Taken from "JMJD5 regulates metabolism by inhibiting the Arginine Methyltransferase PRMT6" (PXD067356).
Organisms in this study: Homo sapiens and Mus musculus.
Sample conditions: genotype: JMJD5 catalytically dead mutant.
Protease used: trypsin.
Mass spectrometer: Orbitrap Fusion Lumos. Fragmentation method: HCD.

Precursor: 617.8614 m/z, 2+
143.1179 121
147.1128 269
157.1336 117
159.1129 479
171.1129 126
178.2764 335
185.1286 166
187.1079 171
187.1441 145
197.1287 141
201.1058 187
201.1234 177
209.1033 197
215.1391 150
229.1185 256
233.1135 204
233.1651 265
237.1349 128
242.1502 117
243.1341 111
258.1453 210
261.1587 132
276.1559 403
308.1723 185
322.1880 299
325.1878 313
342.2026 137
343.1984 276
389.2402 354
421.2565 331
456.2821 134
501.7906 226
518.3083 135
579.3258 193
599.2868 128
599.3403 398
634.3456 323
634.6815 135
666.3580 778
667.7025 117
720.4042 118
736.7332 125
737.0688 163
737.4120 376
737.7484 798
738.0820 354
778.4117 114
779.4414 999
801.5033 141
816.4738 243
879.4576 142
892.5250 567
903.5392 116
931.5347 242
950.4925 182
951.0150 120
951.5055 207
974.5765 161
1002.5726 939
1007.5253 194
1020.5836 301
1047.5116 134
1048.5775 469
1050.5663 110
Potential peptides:
1) LTQILSYLRQ (prob. 0.99)
Mass error: +0.1 ppm
Bonds covered: 5 of 9
Residues whose order the peaks leave open: L1-T2, Y7-Q10
What each peak is: 579.3258: y4; 666.3580: y5; 779.4414: y6; 892.5250: y7; 1020.5836: y8; 215.1391: b2; 343.1984: b3; 456.2821: b4; 1002.5726: y8-H2O; 501.7906: y8-H2O++; 197.1287: b2-H2O; 325.1878: b3-H2O; 187.1441: a2